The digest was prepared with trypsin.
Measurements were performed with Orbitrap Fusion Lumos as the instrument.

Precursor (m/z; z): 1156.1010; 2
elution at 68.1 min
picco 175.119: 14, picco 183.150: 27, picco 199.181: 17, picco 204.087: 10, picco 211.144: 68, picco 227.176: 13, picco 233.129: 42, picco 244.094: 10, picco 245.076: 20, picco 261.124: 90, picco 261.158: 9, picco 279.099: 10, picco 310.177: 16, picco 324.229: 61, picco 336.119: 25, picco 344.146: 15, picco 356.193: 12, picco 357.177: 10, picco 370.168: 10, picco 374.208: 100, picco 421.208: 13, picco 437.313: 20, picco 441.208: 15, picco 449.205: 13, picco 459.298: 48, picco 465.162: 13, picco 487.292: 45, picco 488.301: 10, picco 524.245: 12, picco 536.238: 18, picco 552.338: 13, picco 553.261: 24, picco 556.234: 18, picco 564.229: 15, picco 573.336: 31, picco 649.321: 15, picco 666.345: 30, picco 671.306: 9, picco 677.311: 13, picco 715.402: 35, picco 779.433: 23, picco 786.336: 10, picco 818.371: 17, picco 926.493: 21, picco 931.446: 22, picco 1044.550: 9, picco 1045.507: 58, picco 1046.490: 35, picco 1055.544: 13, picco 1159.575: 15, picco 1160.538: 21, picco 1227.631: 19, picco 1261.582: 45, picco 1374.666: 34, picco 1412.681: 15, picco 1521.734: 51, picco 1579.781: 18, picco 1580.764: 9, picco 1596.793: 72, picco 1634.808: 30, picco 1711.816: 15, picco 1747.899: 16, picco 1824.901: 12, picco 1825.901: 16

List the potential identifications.
YPLIIDPSGQATEFLLNEYK (near certain, 99%)

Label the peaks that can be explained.
310.177: y2 | 553.261: y4 | 666.345: y5 | 779.433: y6 | 926.493: y7 | 1055.544: y8 | 1227.631: y10 | 1596.793: y14 | 1711.816: y15 | 1824.901: y16 | 261.124: b2 | 374.208: b3 | 487.292: b4 | 715.402: b6 | 421.208: y3-H2O | 536.238: y4-NH3 | 649.321: y5-NH3 | 1579.781: y14-NH3 | 356.193: b3-H2O | 233.129: a2 | 459.298: a4 | 183.150: int PL-CO | 199.181: int LI-CO | 211.144: int PL | 227.176: int LI | 244.094: int NE | 261.158: int FL | 324.229: int PLI | 357.177: int LNE | 437.313: int PLII | 441.208: int PSGQA | 449.205: int ATEF | 552.338: int PLIID | 1825.901: y16 isotope

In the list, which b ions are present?
b2, b3, b4 and b6.